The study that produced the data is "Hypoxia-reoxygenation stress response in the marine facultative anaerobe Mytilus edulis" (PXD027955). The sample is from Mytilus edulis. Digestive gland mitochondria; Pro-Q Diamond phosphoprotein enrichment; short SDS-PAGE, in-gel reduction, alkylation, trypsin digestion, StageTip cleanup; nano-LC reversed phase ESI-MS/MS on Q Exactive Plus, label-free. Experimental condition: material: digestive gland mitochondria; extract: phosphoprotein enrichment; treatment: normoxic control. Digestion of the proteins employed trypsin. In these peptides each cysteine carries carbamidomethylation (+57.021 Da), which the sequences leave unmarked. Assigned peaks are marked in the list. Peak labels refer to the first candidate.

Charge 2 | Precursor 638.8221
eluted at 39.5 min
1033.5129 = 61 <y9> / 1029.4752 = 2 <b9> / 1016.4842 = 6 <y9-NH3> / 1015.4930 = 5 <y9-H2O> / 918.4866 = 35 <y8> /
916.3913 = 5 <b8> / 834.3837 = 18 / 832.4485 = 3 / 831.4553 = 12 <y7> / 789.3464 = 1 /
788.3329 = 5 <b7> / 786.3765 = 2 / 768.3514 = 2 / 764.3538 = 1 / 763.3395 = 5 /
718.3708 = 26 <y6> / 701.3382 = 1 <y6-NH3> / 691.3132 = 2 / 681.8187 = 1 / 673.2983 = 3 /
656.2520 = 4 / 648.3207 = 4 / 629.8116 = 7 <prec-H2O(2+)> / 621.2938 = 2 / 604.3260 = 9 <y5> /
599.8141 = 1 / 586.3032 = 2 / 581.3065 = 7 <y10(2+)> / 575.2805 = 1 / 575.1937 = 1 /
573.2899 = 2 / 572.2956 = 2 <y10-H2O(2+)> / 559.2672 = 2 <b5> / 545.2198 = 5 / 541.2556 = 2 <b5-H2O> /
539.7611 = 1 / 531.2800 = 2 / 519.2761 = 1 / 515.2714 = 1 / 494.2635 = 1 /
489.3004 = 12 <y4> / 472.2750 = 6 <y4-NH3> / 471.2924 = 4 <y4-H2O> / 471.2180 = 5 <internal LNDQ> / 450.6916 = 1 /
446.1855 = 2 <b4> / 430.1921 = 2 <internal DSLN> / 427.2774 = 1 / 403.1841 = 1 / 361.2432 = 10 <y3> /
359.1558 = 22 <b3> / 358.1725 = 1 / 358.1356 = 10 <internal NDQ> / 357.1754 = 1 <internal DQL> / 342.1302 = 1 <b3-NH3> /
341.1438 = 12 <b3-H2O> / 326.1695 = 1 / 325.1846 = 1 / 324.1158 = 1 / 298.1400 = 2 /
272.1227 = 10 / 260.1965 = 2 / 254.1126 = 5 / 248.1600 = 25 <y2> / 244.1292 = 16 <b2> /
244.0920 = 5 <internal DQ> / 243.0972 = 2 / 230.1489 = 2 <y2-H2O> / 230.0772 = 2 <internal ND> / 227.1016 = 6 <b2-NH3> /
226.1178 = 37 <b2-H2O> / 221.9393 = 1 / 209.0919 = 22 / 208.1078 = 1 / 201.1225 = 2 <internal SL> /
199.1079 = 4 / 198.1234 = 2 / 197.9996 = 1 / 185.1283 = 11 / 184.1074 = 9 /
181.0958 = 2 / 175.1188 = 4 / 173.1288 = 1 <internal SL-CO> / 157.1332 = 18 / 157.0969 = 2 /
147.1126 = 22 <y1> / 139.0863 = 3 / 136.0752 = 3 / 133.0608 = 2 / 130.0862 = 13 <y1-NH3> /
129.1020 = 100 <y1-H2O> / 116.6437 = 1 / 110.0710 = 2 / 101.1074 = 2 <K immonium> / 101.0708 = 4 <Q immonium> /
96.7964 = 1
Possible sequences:
* DKDSLNDQLTK	99%
Chemical formula: C52H89N15O22
Mass error: -0.8 ppm
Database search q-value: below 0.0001
Neutral mass: 1275.630 Da
Residues the ladder does not order: none